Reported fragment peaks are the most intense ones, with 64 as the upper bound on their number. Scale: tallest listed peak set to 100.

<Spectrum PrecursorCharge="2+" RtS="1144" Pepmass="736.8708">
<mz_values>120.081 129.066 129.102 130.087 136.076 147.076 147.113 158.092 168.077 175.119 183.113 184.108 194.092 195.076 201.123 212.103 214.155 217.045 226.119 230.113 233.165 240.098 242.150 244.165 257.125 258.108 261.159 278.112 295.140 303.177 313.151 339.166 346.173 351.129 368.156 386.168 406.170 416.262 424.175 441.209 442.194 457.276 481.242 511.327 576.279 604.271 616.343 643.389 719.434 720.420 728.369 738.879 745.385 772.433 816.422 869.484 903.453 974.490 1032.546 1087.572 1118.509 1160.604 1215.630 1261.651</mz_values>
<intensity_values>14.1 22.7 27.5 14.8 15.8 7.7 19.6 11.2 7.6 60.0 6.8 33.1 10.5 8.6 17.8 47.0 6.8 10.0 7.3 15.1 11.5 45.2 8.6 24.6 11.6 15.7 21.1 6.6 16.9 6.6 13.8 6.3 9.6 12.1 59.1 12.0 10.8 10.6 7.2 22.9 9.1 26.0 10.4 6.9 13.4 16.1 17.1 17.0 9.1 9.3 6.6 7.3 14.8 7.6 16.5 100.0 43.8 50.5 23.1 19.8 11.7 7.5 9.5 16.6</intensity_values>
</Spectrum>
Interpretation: EQQLASAEAELQR
P(correct): 99%
Monoisotopic mass: 1471.7267 Da; Error: +0.2 ppm; Share of listed intensity explained: 36%; Cleavages seen: 10 of 12; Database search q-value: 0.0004; Taxon: Mus musculus; Stretches of unproven order: E1-Q2, A9-E10
Fragment annotation:
175.119  y1
303.177  y2
416.262  y3
616.343  y5
745.385  y6
816.422  y7
903.453  y8
974.490  y9
1087.572  y10
1215.630  y11
258.108  b2
386.168  b3
158.092  y1-NH3
240.098  b2-H2O
368.156  b3-H2O
481.242  b4-H2O
230.113  a2

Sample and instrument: Species: Mus musculus. The study asks how the histone H2A/H2B chaperone FACT silences endogenous retroviruses in mouse embryonic stem cells. To find Ssrp1 interaction partners, HA-tagged Ssrp1 was immunoprecipitated from mouse embryonic stem cells and compared with cells expressing the HA tag alone. Sample details: strain: E14 embryonic stem cells; material: cells; treatment: bait: 3HA-Ssrp1; extract: anti-HA immunoprecipitation. Digestion enzyme: trypsin. Which instrument and fragmentation? Q Exactive and HCD.